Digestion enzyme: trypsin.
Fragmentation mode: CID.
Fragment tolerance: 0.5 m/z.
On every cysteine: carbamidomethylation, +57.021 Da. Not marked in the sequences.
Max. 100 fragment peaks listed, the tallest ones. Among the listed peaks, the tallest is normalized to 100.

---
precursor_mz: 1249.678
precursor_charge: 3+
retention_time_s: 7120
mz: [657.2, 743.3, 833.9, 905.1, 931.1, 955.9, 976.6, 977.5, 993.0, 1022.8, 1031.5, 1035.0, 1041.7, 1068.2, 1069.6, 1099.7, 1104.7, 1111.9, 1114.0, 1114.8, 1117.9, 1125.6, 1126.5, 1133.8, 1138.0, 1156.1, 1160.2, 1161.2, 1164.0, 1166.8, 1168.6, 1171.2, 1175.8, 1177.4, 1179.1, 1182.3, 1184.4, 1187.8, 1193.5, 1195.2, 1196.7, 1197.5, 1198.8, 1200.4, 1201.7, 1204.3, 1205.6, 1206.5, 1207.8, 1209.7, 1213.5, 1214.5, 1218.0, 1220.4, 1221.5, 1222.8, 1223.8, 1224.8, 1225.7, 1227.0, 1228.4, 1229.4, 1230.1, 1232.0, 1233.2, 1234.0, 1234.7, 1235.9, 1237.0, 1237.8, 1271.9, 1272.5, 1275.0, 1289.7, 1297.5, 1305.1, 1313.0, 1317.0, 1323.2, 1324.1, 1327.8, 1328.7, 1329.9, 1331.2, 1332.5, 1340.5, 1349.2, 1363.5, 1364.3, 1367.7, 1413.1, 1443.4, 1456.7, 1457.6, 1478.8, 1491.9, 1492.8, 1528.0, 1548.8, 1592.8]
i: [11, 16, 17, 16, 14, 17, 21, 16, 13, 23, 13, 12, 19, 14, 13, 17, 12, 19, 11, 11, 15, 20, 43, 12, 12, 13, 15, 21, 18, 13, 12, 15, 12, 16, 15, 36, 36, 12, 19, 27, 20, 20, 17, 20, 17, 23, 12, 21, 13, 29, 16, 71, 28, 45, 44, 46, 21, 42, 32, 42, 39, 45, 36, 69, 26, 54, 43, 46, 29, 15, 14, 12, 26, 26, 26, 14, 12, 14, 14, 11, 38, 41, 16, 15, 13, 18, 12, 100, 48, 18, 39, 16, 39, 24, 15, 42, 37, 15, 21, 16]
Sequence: AYTTQSLASVAYQINALANNVLQLLDIQASQLRR (prob. 0.90)
PTMs: none
Formula: C164H272N48O52
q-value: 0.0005
Neutral mass: 3746.012 Da
Peak annotations: 976.6 [y(17) 2+], 1069.6 [y(9)-NH3], 1125.6 [y(20) 2+], 1182.3 [y(21) 2+], 1275.0 [b(24) 2+], 1327.8 [y(23) 2+], 1331.2 [b(25) 2+], 1363.5 [y(24) 2+], 1413.1 [y(25) 2+], 1456.7 [y(26) 2+], 1491.9 [y(27) 2+]